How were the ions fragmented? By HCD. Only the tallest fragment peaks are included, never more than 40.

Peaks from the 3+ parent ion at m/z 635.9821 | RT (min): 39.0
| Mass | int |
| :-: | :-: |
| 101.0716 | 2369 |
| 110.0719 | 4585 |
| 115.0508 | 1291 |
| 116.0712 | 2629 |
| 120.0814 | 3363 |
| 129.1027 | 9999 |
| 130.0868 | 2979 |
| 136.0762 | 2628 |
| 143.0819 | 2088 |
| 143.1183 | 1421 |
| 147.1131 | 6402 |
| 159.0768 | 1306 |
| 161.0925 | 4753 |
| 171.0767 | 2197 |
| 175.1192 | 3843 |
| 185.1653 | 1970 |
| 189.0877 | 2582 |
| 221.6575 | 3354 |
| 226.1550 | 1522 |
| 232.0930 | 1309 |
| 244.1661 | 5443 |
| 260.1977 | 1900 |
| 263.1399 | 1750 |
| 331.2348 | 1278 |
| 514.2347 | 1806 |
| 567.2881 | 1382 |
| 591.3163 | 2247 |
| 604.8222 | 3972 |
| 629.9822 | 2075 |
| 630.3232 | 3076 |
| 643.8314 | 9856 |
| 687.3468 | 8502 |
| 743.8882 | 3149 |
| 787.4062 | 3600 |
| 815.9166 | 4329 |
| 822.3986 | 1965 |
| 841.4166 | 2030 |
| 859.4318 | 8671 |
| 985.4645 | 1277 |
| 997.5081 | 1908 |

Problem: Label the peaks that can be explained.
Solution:
- 129.1027: y(1)-H2O
- 643.8314: y(13)^2+
- 859.4318: y(18)^2+
- 687.3468: y(14)^2+
- 147.1131: y(1)
- 161.0925: a(2)
- 815.9166: y(17)^2+
- 787.4062: y(16)^2+
- 743.8882: y(15)^2+
- 630.3232: y(6)-H2O
- 130.0868: y(1)-NH3
- 189.0877: b(2)
- 591.3163: y(5)
- 171.0767: b(2)-H2O
- 629.9822: p-H2O^3+
- 260.1977: y(2)
- 232.0930: internal SSG
- 115.0508: internal GG
- 331.2348: y(3)

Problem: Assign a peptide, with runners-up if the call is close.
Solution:
  TSSGSLSPGSRPSGGMEALK: secure

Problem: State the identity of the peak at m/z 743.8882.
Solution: That peak, m/z 743.8882, is y(15)^2+: the last 15 residues (LSPGSRPSGGMEALK), charge 2+.

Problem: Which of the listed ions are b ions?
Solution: b2.

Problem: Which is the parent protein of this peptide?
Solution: Zinc finger protein 512B (ZNF512B, Q96KM6), residues 384 to 403.

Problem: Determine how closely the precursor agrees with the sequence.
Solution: The computed m/z is 635.9827; the error is therefore -0.9 ppm.